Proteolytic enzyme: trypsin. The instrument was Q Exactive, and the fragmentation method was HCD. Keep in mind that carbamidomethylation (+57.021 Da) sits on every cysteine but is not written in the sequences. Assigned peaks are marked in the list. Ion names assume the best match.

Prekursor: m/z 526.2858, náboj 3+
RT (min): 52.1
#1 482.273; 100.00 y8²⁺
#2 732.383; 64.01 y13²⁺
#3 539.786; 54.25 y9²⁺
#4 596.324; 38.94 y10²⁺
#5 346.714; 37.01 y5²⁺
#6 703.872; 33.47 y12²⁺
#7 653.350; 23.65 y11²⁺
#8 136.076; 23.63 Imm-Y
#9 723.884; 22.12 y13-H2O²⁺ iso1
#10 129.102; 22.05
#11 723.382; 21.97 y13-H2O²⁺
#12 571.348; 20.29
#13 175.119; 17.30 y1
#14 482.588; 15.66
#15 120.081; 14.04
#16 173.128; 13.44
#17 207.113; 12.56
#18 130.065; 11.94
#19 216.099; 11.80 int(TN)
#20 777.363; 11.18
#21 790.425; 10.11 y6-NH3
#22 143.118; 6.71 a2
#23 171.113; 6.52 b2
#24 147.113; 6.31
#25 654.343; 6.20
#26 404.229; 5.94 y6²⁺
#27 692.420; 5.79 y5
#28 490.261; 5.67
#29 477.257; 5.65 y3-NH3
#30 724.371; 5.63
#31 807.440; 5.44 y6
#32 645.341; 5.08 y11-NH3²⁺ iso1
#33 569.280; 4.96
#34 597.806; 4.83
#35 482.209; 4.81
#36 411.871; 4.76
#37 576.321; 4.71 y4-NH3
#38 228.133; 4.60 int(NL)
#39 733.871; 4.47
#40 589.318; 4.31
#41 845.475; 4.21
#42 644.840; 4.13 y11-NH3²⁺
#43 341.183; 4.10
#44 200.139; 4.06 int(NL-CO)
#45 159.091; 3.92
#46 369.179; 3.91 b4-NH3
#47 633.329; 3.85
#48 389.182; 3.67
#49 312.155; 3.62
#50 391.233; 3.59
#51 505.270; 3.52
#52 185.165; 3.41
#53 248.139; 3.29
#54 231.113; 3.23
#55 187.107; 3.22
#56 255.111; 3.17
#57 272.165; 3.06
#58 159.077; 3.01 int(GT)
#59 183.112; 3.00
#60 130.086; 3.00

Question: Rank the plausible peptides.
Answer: LGTNLDGVDVVYRR (confidence 99%)

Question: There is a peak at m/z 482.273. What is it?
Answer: m/z 482.273 is labelled y8²⁺, which refers to the last 8 residues (GVDVVYRR), charge 2+.

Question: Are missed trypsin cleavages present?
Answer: 1 missed, following R13.

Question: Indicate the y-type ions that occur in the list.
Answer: y1, y5, y6, y8, y9, y10, y11, y12 and y13.